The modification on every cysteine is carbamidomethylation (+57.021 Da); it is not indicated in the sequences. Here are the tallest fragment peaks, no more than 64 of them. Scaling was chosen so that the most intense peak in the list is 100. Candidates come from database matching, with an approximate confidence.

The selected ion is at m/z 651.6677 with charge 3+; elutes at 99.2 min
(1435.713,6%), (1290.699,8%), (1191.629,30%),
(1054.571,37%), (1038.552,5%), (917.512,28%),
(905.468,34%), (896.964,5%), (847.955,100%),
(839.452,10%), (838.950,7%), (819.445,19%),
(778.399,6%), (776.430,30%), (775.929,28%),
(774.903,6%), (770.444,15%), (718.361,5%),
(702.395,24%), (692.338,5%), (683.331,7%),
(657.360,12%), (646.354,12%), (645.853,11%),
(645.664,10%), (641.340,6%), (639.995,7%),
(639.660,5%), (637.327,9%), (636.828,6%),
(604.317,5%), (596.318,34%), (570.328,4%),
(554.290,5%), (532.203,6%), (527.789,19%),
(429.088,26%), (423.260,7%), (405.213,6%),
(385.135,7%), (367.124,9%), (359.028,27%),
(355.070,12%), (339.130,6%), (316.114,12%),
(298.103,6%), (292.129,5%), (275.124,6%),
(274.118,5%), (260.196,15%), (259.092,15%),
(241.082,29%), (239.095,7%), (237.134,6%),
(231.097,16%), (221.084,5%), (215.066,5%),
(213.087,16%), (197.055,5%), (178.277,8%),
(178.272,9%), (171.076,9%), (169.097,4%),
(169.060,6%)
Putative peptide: (ac)-TDGSFLVHHFLSFYLK
Certainty: likely, 75%
Lower-ranked matches: n/a
Measured neutral mass: 1951.981 Da
Peak assignments:
  231.097 a2+
  237.134 internal-VH
  241.082 b2-H2O+
  259.092 b2+
  260.196 y2+
  274.118 internal-GSF-H2O
  275.124 internal-HH
  292.129 internal-GSF
  298.103 b3-H2O+
  316.114 b3+
  385.135 b4-H2O+
  405.213 internal-GSFL
  423.260 y3+
  527.789 y8++
  532.203 b5-H2O+
  570.328 y4+
  596.318 y9++
  645.664 precursor-H2O+++
  645.853 y10++
  646.354 y10++ 13C
  657.360 y5+
  683.331 b12-H2O++
  692.338 b12++
  702.395 y11++
  770.444 y6+
  775.929 y12++
  776.430 y12++ 13C
  819.445 y13++
  838.950 y14-H2O++
  839.452 y14-H2O++ 13C
  847.955 y14++
  896.964 y15-NH3++
  905.468 y15++
  917.512 y7+
  1054.571 y8+
  1191.629 y9+
  1290.699 y10+

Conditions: Proteins were proteolysed with trypsin. Data acquired on Orbitrap Fusion Lumos.